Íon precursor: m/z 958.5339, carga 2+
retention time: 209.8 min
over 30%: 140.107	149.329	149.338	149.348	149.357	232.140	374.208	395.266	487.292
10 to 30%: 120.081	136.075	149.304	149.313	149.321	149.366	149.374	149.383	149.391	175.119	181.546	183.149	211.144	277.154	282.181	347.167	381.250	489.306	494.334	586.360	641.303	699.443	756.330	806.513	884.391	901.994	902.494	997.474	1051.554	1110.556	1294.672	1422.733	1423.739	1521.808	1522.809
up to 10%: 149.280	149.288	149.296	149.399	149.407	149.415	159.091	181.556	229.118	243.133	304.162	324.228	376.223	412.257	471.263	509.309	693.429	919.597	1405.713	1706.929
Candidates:
1. LPIAVNGSLIYGVC(cam)AGKK(prop)	very weak
2. LPIAVNGSLIYGVC(cam)AGK(prop)K	very weak
Precursor neutral mass: 1915.053 Da
Annotation, taking the likeliest candidate: 1051.554 = y9, 1422.733 = y13, 1521.808 = y14, 901.994 = y17++, 211.144 = b2, 324.228 = b3, 395.266 = b4, 494.334 = b5, 1405.713 = y13-NH3, 183.149 = a2, 136.075 = Y immonium, 902.494 = y17++ isotope, 1423.739 = y13 isotope, 1522.809 = y14 isotope

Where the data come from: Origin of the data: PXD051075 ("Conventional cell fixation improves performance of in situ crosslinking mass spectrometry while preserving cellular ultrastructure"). Species in the dataset: Escherichia coli and Homo sapiens. Recorded for this sample: strain: A549; material: cells; treatment: 4% formaldehyde fixation; dose: 1 mM labeling reagent; time: 30 min labeling; medium: Ham's F-12K with 10% FBS. The sample was digested using trypsin. Acquisition details: instrument Orbitrap Eclipse, fragmentation HCD.